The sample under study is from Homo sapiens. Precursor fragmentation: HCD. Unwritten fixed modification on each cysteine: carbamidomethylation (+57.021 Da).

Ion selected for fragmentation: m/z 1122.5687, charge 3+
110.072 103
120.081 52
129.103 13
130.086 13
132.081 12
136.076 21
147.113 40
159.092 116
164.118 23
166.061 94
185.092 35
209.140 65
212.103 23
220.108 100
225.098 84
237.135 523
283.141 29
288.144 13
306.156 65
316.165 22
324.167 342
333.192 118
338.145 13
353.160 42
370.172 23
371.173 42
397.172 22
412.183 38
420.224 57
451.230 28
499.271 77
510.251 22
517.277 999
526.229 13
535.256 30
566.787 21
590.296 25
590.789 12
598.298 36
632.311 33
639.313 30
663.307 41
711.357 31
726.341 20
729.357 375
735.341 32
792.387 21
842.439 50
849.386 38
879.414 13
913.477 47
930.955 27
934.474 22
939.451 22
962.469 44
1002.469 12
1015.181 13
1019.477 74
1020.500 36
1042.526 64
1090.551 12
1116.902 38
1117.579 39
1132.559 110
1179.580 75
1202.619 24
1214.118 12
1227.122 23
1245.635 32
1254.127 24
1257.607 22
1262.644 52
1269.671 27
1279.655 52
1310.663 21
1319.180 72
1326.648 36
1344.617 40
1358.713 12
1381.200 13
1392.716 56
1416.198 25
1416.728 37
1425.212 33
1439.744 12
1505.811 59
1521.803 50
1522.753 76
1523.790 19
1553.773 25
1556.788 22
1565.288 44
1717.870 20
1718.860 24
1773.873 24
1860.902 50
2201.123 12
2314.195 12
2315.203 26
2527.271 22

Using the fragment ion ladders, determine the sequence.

Since the precursor at m/z 1122.5687 has charge 3+, its neutral mass is 3364.684 Da.

y series | from C-terminus | start H2O + H+ (19.018):
y1 147.113: +128.095 = K
y2 333.192: +186.079 = W
y3 420.224: +87.032 = S
y4 517.277: +97.053 = P
y5 632.311: +115.034 = D
y6 729.357: +97.046 = P
y7 842.439: +113.082 = L/I
y8 913.477: +71.038 = A
y9 1042.526: +129.049 = E
y10 1179.580: +137.054 = H
y11 1326.648: +147.068 = F
y12 1439.744: +113.096 = L/I
y13 1553.773: +114.029 = N
y15 1773.873: +220.100 = maybe G + Y; order not shown
y16 1860.902: +87.029 = S
MH+ exceeds the last y ion by 1504.79, corresponding to a gap, not read here

The b ladder begins at 1.007 (a proton) and is read from the N-terminus:
b2 237.135: +236.128 = maybe H + V; order not shown
b3 324.167: +87.032 = S
b5 535.256: +211.089 = maybe N + P; order not shown
b7 735.341: +200.085 = maybe A + E; order not shown
b8 849.386: +114.045 = N
b9 962.469: +113.083 = L/I
b10 1019.477: +57.008 = G
b11 1132.559: +113.082 = L/I
b13 1392.716: +260.157 = maybe F + L/I; order not shown
b14 1505.811: +113.095 = L/I

Together the steps give {236.128}S{211.089}{200.085}NLGL{260.157}LS{220.100}NLFHEALPDPSWK, with each open stretch written as its mass. Leu and Ile weigh the same, so both are written L.

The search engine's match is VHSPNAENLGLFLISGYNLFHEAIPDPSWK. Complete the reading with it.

- VH: calculated 236.127, observed 236.128
- PN: calculated 211.096, observed 211.089
- AE: calculated 200.080, observed 200.085
- FL: calculated 260.152, observed 260.157
- GY: calculated 220.085, observed 220.100
Total: 3364.688 Da calculated, 3364.684 Da from the precursor.

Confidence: very high
Peak identities: y1 +K at 147.113 | y2 +W at 333.192 | y3 +S at 420.224 | y4 +P at 517.277 | y5 +D at 632.311 | y6 +P at 729.357 | y7 +I at 842.439 | y8 +A at 913.477 | y9 +E at 1042.526 | y10 +H at 1179.580 | y10(2+) at 590.296 | y11 +F at 1326.648 | y12 +L at 1439.744 | y13 +N at 1553.773 | y15 +GY at 1773.873 | y16 +S at 1860.902 | y16(2+) at 930.955 | y19(2+) +FLI at 1117.579 | y21(2+) +GL at 1202.619 | y25(2+) at 1416.198 | y28(2+) +SPN at 1565.288 | b2 +VH at 237.135 | b3 +S at 324.167 | b5 +PN at 535.256 | b7 +AE at 735.341 | b8 +N at 849.386 | b9 +L at 962.469 | b10 +G at 1019.477 | b10(2+) at 510.251 | b11 +L at 1132.559 | b11(2+) at 566.787 | b12 +F at 1279.655 | b13 +L at 1392.716 | b14 +I at 1505.811 | b22(2+) at 1227.122 | b23(2+) +A at 1262.644 | b24(2+) +I at 1319.180 | b26(2+) +PD at 1425.212 | y1-H2O at 129.103 | y1-NH3 at 130.086 | y2-NH3 at 316.165 | y4-H2O at 499.271 | y6-H2O at 711.357 | y28-NH3(2+) at 1556.788 | b3-H2O at 306.156 | b10-NH3 at 1002.469 | b23-NH3(2+) at 1254.127 | b24-NH3(2+) at 1310.663 | b25-H2O(2+) at 1358.713 | b26-NH3(2+) at 1416.728 | a2 at 209.140 | a9 at 934.474 | prec-NH3(3+) at 1116.902 | int(SP) at 185.092 | int(PN) at 212.103 | int(HS) at 225.098 | int(PNA) at 283.141 | int(HEA) at 338.145 | int(PSW-H2O) at 353.160 | int(SPNA) at 370.172 | int(PSW) at 371.173 | int(PDPS) at 397.172 | int(PNAE) at 412.183 | int(HEAI) at 451.230 | int(PNAEN) at 526.229 | int(PNAENL) at 639.313 | Imm-H at 110.072 | Imm-F at 120.081 | Imm-Y at 136.076 | Imm-W at 159.092